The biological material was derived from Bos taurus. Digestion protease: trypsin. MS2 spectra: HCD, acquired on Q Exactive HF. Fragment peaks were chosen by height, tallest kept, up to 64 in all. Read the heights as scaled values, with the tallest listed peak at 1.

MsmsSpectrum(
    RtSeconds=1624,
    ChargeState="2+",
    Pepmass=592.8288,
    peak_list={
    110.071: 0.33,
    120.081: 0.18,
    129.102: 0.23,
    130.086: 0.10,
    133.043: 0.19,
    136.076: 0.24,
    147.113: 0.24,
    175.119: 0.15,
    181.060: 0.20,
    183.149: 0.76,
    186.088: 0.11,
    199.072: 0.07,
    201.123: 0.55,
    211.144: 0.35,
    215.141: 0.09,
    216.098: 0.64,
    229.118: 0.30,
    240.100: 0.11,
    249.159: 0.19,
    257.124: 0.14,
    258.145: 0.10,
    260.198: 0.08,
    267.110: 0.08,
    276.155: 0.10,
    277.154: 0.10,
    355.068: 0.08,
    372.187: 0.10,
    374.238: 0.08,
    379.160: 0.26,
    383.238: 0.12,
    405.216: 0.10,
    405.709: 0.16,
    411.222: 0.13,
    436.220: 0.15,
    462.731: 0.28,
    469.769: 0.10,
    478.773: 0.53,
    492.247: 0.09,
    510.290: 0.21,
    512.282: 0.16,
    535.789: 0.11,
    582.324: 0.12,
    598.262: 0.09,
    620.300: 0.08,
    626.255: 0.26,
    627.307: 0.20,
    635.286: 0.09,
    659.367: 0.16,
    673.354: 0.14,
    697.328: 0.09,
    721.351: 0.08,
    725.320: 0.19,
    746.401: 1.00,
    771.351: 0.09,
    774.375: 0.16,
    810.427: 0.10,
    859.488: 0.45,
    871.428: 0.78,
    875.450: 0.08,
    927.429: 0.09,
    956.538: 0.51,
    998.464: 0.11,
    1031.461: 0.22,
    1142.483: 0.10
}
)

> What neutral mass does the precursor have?
With 1.00728 as the proton mass, (m/z − 1.00728) × 2 = 1183.643 Da.

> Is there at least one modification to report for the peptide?
None.

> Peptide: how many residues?
11 amino acid residues.

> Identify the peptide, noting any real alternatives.
- VEPLSGNLVEK, 99%

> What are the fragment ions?
mz,ion
129.102,y1-H2O
130.086,y1-NH3
147.113,y1
201.123,a2
229.118,b2
258.145,y2-H2O
276.155,y2
372.187,internal-LSGN
469.769,y9-H2O++
478.773,y9++
582.324,internal-PLSGNL
659.367,y6
746.401,y7
810.427,b8
859.488,y8
956.538,y9

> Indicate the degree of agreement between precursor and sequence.
Theory gives m/z 592.8297; the error is then -1.5 ppm.

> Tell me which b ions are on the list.
b2 and b8.